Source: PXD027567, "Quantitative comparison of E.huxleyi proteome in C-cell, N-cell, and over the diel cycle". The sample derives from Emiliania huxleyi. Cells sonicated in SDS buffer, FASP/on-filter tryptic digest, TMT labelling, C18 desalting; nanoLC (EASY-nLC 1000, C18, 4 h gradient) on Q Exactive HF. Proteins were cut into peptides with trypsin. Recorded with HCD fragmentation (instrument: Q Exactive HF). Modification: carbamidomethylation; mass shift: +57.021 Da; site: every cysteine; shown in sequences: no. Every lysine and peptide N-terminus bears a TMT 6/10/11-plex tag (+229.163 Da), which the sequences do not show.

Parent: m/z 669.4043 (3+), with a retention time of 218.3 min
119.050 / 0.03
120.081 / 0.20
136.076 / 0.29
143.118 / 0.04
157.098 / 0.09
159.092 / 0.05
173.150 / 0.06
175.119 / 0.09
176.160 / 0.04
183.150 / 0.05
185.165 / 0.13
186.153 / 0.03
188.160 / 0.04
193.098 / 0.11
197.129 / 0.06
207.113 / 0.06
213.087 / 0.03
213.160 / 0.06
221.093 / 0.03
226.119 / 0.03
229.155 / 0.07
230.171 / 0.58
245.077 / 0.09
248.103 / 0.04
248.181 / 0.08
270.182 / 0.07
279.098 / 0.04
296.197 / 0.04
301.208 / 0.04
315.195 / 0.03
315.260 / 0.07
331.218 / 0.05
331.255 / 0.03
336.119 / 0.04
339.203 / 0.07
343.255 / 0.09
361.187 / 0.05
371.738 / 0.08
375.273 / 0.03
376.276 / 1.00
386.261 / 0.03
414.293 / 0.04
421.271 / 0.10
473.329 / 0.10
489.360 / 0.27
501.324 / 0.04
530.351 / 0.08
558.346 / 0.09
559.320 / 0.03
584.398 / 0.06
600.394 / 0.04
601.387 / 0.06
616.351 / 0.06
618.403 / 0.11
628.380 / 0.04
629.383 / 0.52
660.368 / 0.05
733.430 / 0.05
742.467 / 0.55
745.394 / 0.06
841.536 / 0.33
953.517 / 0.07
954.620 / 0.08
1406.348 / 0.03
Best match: TLGGALVLVGYDEIK
Reliability: confident, 99%
Modifications: only the fixed ones; Elemental formula: C87[13C]8H158N18[15N]2O26; Calculated monoisotopic mass: 2005.1865 Da; Error: +2.3 ppm; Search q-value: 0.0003; Neutral mass: 2005.191 Da; Order not shown by the fragments: L2-G3, G10-Y11
Annotation: y1 = 376.28, y2 = 489.36, y3 = 618.40, y4 = 733.43, y6 = 953.52, b1 = 331.22, b3 = 501.32, b4 = 558.35, b5 = 629.38, b6 = 742.47, b7 = 841.54, b8 = 954.62, y3-H2O = 600.39, a3 = 473.33, a4 = 530.35, a5 = 601.39, int VG = 157.10, int LV-CO = 185.17, int GY-CO = 193.10, int LV = 213.16, int GY = 221.09, int DE = 245.08, int LVG = 270.18, int YD = 279.10, int GYD = 336.12, imm(Y) = 136.08, cleaved tag = 230.17